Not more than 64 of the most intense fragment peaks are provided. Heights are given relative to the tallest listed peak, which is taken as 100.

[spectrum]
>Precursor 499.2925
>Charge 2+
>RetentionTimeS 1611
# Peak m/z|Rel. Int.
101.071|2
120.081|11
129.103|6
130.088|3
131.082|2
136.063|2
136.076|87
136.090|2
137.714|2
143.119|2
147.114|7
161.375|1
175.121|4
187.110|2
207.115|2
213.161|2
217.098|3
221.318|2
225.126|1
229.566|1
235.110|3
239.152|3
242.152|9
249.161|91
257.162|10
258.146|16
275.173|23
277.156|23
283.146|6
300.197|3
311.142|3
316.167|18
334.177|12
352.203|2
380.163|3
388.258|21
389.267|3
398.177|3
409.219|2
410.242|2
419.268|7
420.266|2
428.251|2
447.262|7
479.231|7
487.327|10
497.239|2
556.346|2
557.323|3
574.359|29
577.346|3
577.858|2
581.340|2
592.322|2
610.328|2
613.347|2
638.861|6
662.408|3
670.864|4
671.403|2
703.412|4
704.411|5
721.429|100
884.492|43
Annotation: 101.071 -> imm Q | 120.081 -> imm F | 129.103 -> y1-H2O | 130.088 -> y1-NH3 | 136.076 -> imm Y | 147.114 -> y1 | 187.110 -> int SV | 207.115 -> int FS-CO | 213.161 -> int VI | 217.098 -> int FS-H2O | 235.110 -> int FS | 242.152 -> int IQ | 249.161 -> a2 | 257.162 -> y2-H2O | 258.146 -> y2-NH3 | 275.173 -> y2 | 277.156 -> b2 | 283.146 -> int YF-CO | 300.197 -> int SVI | 311.142 -> int YF | 316.167 -> int FSV-H2O | 334.177 -> int FSV | 380.163 -> int YFS-H2O | 388.258 -> y3 | 398.177 -> int YFS | 428.251 -> int SVIQ | 447.262 -> int FSVI | 487.327 -> y4 | 497.239 -> int YFSV | 556.346 -> y5-H2O | 574.359 -> y5 | 592.322 -> b5-H2O | 610.328 -> b5 | 703.412 -> y6-H2O | 721.429 -> y6 | 884.492 -> y7
Proposed peptide: IYFSVIQK - 0.99
Modifications: none
Molecular formula: C49H76N10O12
Explained intensity: 88%
Backbone bonds with an ion: 7 of 7
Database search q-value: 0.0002
From protein: CTP synthase (pyrG, A0A4P6HL46)
Observed mass: 996.570 Da

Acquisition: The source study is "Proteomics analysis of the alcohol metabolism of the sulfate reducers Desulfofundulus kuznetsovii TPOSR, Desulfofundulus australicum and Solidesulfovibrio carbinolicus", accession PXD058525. The sample: material: cells; genotype: wild type; treatment: electron donor: ethanol; dose: 20 mM; medium: sulfate basal medium with cobalt and vitamin B12; time: mid-exponential phase. Cleavage enzyme: trypsin. Instrument: Orbitrap Exploris 480 (fragmentation by HCD).